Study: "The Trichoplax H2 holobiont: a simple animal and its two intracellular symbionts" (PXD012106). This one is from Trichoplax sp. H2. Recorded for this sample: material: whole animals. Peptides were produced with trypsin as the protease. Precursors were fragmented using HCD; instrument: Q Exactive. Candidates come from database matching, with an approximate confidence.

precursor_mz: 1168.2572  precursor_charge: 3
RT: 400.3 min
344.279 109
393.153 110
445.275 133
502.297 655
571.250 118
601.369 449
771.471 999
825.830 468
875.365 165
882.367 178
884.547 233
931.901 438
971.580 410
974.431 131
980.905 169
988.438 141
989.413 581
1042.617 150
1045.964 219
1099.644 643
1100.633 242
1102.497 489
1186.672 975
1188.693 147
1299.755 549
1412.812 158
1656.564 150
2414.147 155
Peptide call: DLPQQEM[Oxidation]FTDHYQNDVLILSGASLGIVGNLAK
Conf.: probable, 90%
Formula: C154H244N40O51S
Mass error: +1.4 ppm
Intensity explained: 73%
Cleavages seen: 13 of 31
Order taken from the database: D1-N14, D15-V16, G25-I26, N29-K32
Assignments:
445.275 → y4
502.297 → y5
601.369 → y6
771.471 → y8
884.547 → y9
971.580 → y10
1042.617 → y11
1099.644 → y12
1186.672 → y13
1299.755 → y14
882.367 → b14++
989.413 → b16++
1045.964 → b17++
1102.497 → b18++
980.905 → b16-NH3++